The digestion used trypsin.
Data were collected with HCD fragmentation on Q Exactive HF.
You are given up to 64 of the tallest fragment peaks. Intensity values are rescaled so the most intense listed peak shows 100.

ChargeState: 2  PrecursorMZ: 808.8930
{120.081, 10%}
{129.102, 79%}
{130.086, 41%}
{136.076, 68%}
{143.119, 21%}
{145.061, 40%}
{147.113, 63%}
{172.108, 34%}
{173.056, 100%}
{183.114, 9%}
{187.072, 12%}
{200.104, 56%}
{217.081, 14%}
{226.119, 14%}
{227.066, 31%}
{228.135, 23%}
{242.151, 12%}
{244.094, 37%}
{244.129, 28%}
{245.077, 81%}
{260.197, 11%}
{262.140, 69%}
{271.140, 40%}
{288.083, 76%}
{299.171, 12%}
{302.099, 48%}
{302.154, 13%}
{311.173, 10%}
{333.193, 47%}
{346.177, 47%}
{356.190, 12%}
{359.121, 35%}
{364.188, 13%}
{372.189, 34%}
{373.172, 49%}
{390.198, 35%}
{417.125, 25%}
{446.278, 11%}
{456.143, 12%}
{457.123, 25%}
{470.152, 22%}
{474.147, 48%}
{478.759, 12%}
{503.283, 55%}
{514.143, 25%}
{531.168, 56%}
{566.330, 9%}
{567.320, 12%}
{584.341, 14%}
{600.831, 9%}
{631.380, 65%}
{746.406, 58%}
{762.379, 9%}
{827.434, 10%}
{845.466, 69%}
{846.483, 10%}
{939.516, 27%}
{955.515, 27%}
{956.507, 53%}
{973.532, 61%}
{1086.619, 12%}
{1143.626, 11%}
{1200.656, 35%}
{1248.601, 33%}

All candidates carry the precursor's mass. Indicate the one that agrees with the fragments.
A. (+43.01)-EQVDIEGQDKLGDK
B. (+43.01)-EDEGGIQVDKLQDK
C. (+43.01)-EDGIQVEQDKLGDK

B, i.e. (+43.01)-EDEGGIQVDKLQDK. Looking at matched b and y ions, we get 3 for A, 17 for B and 4 for C.

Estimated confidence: highly likely
Explained peaks: {"129.102": "y1-H2O+", "130.086": "y1-NH3+", "145.061": "a1+", "147.113": "y1+", "173.056": "b1+", "187.072": "internal EG", "217.081": "internal DE-CO", "227.066": "internal DE-H2O", "228.135": "internal QV", "242.151": "internal IQ", "244.094": "internal QD", "244.129": "y2-H2O+", "245.077": "internal DE", "262.140": "y2+", "288.083": "b2+", "299.171": "internal GIQ", "302.099": "internal DEG", "356.190": "internal GGIQ", "359.121": "internal DEGG", "372.189": "y3-H2O+", "373.172": "y3-NH3+", "390.198": "y3+", "417.125": "b3+", "456.143": "b4-H2O+", "474.147": "b4+", "478.759": "y8-NH3++", "503.283": "y4+", "531.168": "b5+", "600.831": "y11++", "631.380": "y5+", "746.406": "y6+", "845.466": "y7+", "955.515": "y8-H2O+", "956.507": "y8-NH3+", "973.532": "y8+", "1086.619": "y9+", "1143.626": "y10+", "1200.656": "y11+"}